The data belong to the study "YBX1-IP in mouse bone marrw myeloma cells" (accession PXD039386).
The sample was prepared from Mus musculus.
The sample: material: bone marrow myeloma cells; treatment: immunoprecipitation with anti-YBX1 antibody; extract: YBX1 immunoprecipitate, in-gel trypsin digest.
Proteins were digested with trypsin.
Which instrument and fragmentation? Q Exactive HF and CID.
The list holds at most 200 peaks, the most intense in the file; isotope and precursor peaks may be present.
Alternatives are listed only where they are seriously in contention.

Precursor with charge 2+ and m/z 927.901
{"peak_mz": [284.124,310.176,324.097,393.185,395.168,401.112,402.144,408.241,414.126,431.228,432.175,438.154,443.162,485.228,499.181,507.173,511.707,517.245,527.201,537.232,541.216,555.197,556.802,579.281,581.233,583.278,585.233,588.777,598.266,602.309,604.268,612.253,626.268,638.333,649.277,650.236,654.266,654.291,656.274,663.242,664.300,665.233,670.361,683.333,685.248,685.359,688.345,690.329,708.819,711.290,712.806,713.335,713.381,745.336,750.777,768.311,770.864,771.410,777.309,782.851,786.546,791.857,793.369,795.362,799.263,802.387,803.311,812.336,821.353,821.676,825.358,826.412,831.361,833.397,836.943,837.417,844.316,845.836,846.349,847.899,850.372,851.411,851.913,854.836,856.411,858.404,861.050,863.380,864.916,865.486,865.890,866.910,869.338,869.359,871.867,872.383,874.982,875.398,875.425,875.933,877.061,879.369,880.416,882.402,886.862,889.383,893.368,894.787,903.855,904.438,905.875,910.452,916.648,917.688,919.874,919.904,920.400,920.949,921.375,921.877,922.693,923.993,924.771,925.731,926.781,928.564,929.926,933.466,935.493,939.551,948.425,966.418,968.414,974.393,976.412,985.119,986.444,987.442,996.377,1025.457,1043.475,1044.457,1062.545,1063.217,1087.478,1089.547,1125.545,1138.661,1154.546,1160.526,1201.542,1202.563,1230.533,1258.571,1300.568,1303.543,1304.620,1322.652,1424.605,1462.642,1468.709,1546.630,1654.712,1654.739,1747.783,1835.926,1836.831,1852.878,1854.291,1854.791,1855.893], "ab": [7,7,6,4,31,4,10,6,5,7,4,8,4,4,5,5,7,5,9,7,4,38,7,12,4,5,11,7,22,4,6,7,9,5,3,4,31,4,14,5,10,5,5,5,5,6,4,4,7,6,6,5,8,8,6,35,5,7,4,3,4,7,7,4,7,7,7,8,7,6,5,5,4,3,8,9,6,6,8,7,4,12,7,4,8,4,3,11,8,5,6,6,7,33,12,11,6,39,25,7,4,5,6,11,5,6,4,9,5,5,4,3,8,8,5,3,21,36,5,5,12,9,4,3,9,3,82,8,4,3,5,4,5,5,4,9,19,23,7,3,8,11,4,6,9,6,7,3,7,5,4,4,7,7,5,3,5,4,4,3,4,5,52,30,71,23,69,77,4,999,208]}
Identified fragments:
310.18	y2 +YK
598.27	y4 +QC[Carbamidomethyl]
745.34	y5 +F
889.38	y7 +GS
986.44	y8 +P
1201.54	y10 +NT
1654.71	y13 +H[Carbamidomethyl]C[Carbamidomethyl]V
395.17	b3 +AEH[Carbamidomethyl]
555.20	b4 +C[Carbamidomethyl]
654.27	b5 +V
768.31	b6 +N
869.36	b7 +T
966.42	b8 +P
845.84	b14-H2O^2
527.20	a4
626.27	a5
1854.79	precursor
987.44	y8 iso1
Suggested sequence: AEH[Carbamidomethyl]C[Carbamidomethyl]VNTPGSFQC[Carbamidomethyl]YK
Probability correct: 0.35